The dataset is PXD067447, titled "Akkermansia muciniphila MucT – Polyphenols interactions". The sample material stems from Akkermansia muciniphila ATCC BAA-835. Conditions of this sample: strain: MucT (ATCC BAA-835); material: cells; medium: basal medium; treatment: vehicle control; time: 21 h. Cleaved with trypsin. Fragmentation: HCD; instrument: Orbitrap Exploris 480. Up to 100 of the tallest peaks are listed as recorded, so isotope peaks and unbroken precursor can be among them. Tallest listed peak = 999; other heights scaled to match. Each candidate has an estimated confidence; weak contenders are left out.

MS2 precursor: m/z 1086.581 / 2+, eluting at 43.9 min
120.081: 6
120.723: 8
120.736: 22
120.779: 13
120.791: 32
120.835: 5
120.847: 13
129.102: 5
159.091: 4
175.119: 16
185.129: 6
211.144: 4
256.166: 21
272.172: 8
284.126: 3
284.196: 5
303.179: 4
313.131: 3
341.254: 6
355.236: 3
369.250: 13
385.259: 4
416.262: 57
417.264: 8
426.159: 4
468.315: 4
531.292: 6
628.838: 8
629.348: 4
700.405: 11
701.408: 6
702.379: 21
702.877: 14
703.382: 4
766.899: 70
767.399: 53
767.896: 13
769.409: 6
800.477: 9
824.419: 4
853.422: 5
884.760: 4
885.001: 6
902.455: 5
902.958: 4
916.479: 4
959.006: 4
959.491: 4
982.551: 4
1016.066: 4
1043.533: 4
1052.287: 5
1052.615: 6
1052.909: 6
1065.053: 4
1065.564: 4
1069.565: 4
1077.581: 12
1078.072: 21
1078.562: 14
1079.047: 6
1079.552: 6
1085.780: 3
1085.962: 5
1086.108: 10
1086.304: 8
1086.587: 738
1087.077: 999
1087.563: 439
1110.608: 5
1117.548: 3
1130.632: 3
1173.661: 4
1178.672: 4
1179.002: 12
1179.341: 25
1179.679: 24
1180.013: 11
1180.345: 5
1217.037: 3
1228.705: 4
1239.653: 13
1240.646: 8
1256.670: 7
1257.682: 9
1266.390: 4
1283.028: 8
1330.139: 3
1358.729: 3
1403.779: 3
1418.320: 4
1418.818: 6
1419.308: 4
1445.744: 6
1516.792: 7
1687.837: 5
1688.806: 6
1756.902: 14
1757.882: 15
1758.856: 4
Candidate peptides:
  AALIVGDEFPVMELRDLGAR - confident
Mods: none
Chemical formula: C96H158N26O29S
Theoretical neutral mass: 2171.1409 Da
Organism: Akkermansia muciniphila
Residues whose order the peaks leave open: A1-L3, P10-E13, L14-R15, G18-A19
Ions assigned:
y1+ 175.119
y3+ 303.179
y4+ 416.262
y5+ 531.292
y7+ 800.477
y11+ 1256.670
y11++ 628.838
y12++ 702.379
y13++ 766.899
y14++ 824.419
y16++ 902.455
y17++ 959.006
b3+ 256.166
b4+ 369.250
b5+ 468.315
b8+ 769.409
b9+ 916.479
b16+ 1756.902
y9-NH3+ 1043.533
y11-NH3+ 1239.653
y15-NH3+ 1687.837
a4+ 341.254
precursor-H2O++ 1077.581
precursor-NH3++ 1078.072
precursor++ 1086.587
internal AL 185.129
Imm-F 120.081
y4+ isotope 417.264
y12++ isotope 702.877
y12++ 2nd isotope 703.382
y13++ isotope 767.399
y13++ 2nd isotope 767.896
y16++ isotope 902.958
y11-NH3+ isotope 1240.646
y11+ isotope 1257.682